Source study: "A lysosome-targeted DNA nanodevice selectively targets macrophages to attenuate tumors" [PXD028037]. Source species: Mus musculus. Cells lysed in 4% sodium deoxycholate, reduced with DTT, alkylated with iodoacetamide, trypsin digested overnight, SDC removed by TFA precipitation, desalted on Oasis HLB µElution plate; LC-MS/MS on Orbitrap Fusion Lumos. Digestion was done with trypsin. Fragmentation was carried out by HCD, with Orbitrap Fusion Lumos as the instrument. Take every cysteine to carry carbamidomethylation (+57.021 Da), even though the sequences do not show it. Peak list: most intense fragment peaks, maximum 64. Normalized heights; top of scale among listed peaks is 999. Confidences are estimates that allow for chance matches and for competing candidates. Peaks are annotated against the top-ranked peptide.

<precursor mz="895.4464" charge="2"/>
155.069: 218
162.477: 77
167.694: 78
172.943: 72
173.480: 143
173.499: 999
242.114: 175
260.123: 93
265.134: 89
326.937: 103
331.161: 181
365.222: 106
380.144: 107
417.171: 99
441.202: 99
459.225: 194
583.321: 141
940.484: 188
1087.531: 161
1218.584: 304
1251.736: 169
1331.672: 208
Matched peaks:
b3-H2O+: 242.114
b3+: 260.123
b4+: 331.161
y3+: 365.222
b5-H2O+: 441.202
b5+: 459.225
y5+: 583.321
y8+: 940.484
y9+: 1087.531
y10+: 1218.584
y11+: 1331.672
Match: STAAQIMFEEVFAFAK
Certainty: 0.99
Modified residues: none; Bond coverage: 8 of 15; Organism: Mus musculus; Neutral mass: 1788.878 Da; Residues the ladder does not order: S1-A3, E9-V11, F12-A13, F14-K16